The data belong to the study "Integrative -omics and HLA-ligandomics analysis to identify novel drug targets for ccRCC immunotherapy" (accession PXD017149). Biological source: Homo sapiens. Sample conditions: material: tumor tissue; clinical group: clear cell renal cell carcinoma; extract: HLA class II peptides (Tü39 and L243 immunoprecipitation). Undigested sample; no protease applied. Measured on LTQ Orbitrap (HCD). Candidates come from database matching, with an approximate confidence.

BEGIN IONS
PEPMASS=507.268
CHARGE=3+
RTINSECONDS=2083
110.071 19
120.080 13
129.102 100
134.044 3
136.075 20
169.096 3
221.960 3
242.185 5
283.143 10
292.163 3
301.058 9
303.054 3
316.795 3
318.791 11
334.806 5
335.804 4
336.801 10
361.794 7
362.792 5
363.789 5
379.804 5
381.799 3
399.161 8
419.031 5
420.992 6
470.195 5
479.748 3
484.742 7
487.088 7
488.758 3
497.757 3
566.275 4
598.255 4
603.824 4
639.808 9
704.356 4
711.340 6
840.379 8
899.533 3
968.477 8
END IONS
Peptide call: LKFYKELQAHGAD
Reliability: 0.99
Molecular formula: C70H106N18O20
Calculated mass: 1518.7831 Da
Explained intensity: 34%
Backbone bonds with an ion: 9 of 12
Order taken from the database: L1-K2, H10-A12
Peak labels: Imm-H (110.071), Imm-F (120.080), y1 (134.044), Imm-Y (136.075), b2 (242.185), y4 (399.161), y5 (470.195), y9 2+ (484.742), y10 2+ (566.275), y6 (598.255), y11 2+ (639.808), y7 (711.340), y8 (840.379), y9 (968.477)